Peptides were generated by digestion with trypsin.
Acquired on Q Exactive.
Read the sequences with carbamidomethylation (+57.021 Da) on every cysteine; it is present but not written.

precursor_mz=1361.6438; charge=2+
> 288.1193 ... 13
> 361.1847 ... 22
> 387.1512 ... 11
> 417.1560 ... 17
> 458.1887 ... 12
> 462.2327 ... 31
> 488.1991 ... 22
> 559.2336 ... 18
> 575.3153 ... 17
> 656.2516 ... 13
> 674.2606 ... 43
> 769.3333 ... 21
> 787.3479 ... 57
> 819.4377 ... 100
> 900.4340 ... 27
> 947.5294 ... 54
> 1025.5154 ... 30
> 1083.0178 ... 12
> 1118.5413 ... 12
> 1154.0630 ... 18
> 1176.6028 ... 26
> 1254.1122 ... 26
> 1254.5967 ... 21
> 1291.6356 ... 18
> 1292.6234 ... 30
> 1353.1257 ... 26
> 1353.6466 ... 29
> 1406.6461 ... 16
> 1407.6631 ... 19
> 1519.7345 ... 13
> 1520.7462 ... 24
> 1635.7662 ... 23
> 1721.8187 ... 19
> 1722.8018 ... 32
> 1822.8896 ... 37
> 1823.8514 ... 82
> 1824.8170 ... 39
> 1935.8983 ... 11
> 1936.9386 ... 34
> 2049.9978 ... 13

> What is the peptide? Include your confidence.
TDAEAADLITSDIDDNDKPFLTGER 0.99

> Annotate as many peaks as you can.
- y3, 361.18
- y4, 462.23
- y5, 575.32
- y7, 819.44
- y8, 947.53
- y10, 1176.60
- y11, 1291.64
- y12, 1406.65
- y13, 1519.73
- y15, 1721.82
- y17, 1935.90
- b3, 288.12
- b4, 417.16
- b5, 488.20
- b6, 559.23
- b7, 674.26
- b8, 787.35
- b9, 900.43
- b7-H2O, 656.25
- b8-H2O, 769.33
- precursor-NH3 2+, 1353.13
- DAEA internal, 387.15
- IDDN internal, 458.19
- y13 isotope, 1520.75

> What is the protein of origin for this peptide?
Isocitrate lyase (DF015_07745, A0AB74DCB8, Burkholderia ubonensis), residues 230 to 254 (shared; other genes: 5).